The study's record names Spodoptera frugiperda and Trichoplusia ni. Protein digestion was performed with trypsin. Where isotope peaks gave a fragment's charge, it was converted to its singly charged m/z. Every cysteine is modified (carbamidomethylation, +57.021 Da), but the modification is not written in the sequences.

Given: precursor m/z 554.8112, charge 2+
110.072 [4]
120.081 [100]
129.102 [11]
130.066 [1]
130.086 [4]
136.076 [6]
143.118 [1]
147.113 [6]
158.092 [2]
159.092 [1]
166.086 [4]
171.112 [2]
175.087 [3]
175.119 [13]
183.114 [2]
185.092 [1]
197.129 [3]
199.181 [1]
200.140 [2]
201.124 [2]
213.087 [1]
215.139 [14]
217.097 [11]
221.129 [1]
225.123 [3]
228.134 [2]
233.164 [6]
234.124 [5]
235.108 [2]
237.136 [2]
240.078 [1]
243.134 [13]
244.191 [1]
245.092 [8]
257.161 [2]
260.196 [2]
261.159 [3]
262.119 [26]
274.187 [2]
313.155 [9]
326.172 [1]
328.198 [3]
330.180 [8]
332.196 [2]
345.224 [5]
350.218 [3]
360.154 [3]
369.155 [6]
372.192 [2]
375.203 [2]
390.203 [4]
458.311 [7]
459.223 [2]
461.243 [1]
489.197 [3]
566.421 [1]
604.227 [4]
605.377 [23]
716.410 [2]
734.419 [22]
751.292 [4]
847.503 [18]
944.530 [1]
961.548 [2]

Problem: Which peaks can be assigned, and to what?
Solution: y1 (175.119) | y2 (274.187) | y3 (345.224) | y4 (458.311) | y5 (605.377) | y6 (734.419) | y7 (847.503) | y8 (961.548) | b2 (262.119) | b3 (375.203) | y1-NH3 (158.092) | y2-NH3 (257.161) | y3-NH3 (328.198) | y6-H2O (716.410) | b2-NH3 (245.092) | a2 (234.124) | AV-CO internal (143.118) | AV internal (171.112) | NL-CO internal (200.140) | LE-CO internal (215.139) | LE-H2O internal (225.123) | NL internal (228.134) | FL-CO internal (233.164) | LE internal (243.134) | FL internal (261.159) | FLA internal (332.196) | LEF-H2O internal (372.192) | LEF internal (390.203) | EFLA internal (461.243) | immonium F (120.081)

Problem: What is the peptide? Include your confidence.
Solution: FNLEFLAVR, 99%

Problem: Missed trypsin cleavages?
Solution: No missed cleavages.

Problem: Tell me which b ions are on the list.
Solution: b2 and b3.

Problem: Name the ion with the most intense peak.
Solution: m/z 120.081 represents immonium F, namely the immonium ion of phenylalanine.

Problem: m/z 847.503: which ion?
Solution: At m/z 847.503 the ion is y7, which denotes the last 7 residues (LEFLAVR), charge 1+.